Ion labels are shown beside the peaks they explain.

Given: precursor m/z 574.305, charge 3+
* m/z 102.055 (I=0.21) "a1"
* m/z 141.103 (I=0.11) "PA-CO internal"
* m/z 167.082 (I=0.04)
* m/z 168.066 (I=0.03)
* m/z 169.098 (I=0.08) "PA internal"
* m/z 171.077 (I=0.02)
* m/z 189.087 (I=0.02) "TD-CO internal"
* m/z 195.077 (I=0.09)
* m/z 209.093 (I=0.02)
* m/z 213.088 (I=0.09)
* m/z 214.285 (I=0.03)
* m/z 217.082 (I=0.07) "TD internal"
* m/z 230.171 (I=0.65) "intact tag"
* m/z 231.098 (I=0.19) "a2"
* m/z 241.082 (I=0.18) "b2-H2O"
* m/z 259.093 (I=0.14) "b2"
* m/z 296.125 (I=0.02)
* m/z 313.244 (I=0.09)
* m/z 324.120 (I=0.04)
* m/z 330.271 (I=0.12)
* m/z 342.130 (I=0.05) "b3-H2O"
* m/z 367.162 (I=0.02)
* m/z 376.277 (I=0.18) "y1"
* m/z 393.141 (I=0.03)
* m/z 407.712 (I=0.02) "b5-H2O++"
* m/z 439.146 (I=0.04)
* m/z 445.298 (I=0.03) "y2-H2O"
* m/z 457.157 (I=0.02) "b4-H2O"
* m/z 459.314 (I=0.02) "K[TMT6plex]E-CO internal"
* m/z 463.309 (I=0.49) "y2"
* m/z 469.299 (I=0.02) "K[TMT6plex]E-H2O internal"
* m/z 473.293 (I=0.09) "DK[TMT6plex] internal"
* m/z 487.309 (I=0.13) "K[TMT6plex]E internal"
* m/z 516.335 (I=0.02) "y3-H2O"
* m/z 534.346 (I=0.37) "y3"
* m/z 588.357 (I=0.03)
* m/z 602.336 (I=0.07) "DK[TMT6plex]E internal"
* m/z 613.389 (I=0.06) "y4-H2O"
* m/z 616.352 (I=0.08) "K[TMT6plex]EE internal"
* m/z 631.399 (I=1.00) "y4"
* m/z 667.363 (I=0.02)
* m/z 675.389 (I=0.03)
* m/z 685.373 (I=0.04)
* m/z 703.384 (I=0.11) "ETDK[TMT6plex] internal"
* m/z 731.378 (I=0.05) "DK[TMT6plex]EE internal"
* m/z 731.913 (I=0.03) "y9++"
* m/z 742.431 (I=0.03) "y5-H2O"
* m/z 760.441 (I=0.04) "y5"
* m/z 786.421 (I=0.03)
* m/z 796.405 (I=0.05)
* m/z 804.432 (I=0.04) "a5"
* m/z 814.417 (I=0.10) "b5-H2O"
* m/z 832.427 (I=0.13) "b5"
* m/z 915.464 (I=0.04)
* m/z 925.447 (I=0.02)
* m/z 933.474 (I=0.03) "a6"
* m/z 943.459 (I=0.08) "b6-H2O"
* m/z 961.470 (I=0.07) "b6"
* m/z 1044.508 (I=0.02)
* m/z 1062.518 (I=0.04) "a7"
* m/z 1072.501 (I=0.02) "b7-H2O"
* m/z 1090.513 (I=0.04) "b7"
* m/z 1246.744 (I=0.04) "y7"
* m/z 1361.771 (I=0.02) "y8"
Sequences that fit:
#1 EETDK[TMT6plex]EEPASK[TMT6plex], firm
PTMs: a TMT 6/10/11-plex tag on K5 and a TMT 6/10/11-plex tag on K11; Formula: C67[13C]8H123N15[15N]2O28; Monoisotopic mass: 1719.8933 Da; Explained intensity: 85%; Bond coverage: 9 of 10; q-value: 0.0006; Taxon: Homo sapiens; Neutral mass: 1719.893 Da

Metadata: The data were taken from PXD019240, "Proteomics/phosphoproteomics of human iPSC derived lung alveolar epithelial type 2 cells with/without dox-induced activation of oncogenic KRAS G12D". The sample analysed here came from Homo sapiens. Sample details: strain: iPSC line with NKX2-1 GFP and SFTPC tdTomato reporters; material: iPSC-derived alveolar epithelial type 2 cells; genotype: doxycycline-inducible KRAS G12D in AAVS1; extract: whole proteome; tmt mix: doxycycline vs vehicle. Digestion enzyme: trypsin. Instrument | Q Exactive HF-X. Charge deconvolution was applied to those fragments whose charge was readable.